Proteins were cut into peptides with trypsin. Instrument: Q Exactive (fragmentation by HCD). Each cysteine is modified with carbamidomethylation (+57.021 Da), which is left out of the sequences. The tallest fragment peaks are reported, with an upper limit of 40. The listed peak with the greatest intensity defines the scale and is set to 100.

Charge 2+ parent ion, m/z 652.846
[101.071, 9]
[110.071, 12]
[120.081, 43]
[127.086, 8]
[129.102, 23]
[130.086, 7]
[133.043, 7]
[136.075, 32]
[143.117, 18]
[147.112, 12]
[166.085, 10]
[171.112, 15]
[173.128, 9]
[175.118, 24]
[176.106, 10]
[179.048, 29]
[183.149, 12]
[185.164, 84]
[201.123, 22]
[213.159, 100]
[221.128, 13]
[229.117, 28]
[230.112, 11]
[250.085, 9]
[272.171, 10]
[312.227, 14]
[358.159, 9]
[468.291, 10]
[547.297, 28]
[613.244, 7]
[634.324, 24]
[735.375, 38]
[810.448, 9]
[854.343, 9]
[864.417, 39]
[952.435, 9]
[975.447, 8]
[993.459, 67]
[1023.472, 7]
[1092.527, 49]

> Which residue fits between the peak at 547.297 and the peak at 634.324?
Delta = 87.027; match: serine (S) (residue mass 87.032).

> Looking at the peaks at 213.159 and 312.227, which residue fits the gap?
The two peaks differ by 99.068; this matches valine (V), residue mass 99.068.

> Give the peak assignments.
y1 at 175.12, y4 at 547.30, y5 at 634.32, y6 at 735.38, y7 at 864.42, y8 at 993.46, y9 at 1092.53, b2 at 213.16, b3 at 312.23, y8-H2O at 975.45, a2 at 185.16, int(VE-CO) at 201.12, int(VE) at 229.12, int(VEE) at 358.16, immonium Q at 101.07, immonium F at 120.08

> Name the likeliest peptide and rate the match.
VLVEETSPFQR, firm, 99%

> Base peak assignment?
The m/z 213.159 peak is b2, meaning the first 2 residues (VL), charge 1+.